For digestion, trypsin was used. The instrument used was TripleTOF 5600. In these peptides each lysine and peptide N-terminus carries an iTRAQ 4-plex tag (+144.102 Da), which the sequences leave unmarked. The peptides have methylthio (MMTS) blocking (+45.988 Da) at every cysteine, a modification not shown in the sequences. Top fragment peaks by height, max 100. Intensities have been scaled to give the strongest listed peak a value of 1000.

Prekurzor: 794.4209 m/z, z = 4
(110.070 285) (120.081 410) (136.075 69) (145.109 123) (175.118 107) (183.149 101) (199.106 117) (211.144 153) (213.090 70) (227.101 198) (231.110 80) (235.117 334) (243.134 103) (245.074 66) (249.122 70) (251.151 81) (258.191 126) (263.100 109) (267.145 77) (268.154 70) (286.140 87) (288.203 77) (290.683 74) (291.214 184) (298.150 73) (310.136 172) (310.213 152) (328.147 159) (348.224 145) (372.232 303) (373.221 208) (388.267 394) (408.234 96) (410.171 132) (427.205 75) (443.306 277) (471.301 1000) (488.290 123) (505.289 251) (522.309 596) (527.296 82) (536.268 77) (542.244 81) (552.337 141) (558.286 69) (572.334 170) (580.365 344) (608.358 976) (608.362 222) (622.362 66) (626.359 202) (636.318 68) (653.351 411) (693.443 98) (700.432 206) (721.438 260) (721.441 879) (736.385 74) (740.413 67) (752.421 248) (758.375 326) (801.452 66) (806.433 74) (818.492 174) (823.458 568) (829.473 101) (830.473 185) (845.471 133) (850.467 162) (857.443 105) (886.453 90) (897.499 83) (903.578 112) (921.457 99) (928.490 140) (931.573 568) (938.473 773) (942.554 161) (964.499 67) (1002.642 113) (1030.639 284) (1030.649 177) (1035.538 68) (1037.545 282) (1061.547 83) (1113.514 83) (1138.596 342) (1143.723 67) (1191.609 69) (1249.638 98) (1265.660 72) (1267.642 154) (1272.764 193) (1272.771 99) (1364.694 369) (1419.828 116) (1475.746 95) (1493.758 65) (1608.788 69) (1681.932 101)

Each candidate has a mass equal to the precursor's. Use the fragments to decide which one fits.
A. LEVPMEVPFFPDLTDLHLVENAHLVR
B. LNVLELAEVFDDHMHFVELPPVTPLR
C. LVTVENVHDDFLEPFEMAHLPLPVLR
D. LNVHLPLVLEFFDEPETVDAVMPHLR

Option D. A count of matched b and y ions gives 2 for A, 5 for B, 4 for C and 25 for D.

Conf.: almost certain, 99%
Identified fragments: 110.070 imm. H; 120.081 imm. F; 145.109 cleaved tag; 175.118 y1; 183.149 internal LP-CO; 199.106 internal EP-CO; 211.144 internal LP; 227.101 internal EP; 235.117 internal PH; 243.134 internal LE; 245.074 internal DE; 251.151 internal HL; 258.191 b1; 263.100 internal FD; 286.140 internal VDA; 288.203 y2; 310.136 internal PET-H2O; 310.213 internal PLV; 328.147 internal PET; 372.232 b2; 408.234 y3-NH3; 410.171 internal FFD; 443.306 a3; 471.301 b3; 505.289 y4-NH3; 522.309 y4; 542.244 internal PETVD; 552.337 internal PLVLE; 580.365 a4; 608.362 b4; 636.318 y5-NH3; 653.351 y5; 693.443 a5; 721.441 b5; 752.421 y6; 801.452 b6-NH3; 806.433 y7-NH3; 818.492 b6; 823.458 y7; 903.578 a7; 921.457 y8-NH3; 931.573 b7; 938.473 y8; 1030.649 b8; 1037.545 y9; 1138.596 y10; 1143.723 b9; 1249.638 y11-H2O; 1267.642 y11; 1272.771 b10; 1364.694 y12; 1419.828 b11; 1475.746 y13-H2O; 1493.758 y13; 1608.788 y14; 1681.932 b13
Probably co-isolated: LLTIDELIDPNICLAYPK, charge 3, m/z 793.43; its peaks: 291.214 y1; 388.267 y2; 622.362 y4; 700.432 b5; 829.473 b6; 942.554 b7